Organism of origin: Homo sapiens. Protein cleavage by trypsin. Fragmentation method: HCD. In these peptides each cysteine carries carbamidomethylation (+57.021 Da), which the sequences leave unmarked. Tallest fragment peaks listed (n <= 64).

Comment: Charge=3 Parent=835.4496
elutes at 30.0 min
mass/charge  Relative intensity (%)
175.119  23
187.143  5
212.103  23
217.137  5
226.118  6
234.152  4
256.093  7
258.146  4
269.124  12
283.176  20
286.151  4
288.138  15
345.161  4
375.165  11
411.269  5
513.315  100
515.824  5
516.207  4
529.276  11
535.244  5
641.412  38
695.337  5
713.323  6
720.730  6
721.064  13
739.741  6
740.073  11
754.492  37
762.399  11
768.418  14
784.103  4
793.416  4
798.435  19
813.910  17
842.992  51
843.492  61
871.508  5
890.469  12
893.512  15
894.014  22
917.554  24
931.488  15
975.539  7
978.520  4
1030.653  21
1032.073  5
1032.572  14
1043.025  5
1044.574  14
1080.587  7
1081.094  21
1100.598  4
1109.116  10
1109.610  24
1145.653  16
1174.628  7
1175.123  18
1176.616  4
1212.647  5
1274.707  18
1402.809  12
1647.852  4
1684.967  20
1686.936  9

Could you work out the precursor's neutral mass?
With 1.00728 as the proton mass, (m/z − 1.00728) × 3 = 2503.327 Da.

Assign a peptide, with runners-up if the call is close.
1. (+43.01)-IMGPNYTPGKKEDLYLKPIQR, near certain

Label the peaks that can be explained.
513.315 = y4; 843.492 = y14^2+ isotope; 842.992 = y14^2+; 641.412 = y5; 754.492 = y6; 917.554 = y7; 1109.610 = y19^2+ isotope; 175.119 = y1; 212.103 = int. PN; 894.014 = y15^2+ isotope; 1030.653 = y8; 1684.967 = y14; 283.176 = int. PGK; 1274.707 = y10; 1145.653 = y9; 288.138 = b2; 893.512 = y15^2+; 721.064 = y18^3+ isotope; 1402.809 = y11; 269.124 = int. GPN; 375.165 = int. PNY; 740.073 = y19^3+ isotope; 1109.116 = y19^2+; 1080.587 = y18^2+; 1174.628 = y20^2+; 720.730 = y18^3+; 739.741 = y19^3+; 411.269 = int. PGKK; 515.824 = y8^2+; 1032.073 = y17^2+; 1100.598 = y19-17^2+; 345.161 = b3; 258.146 = int. KE; 286.151 = y2-17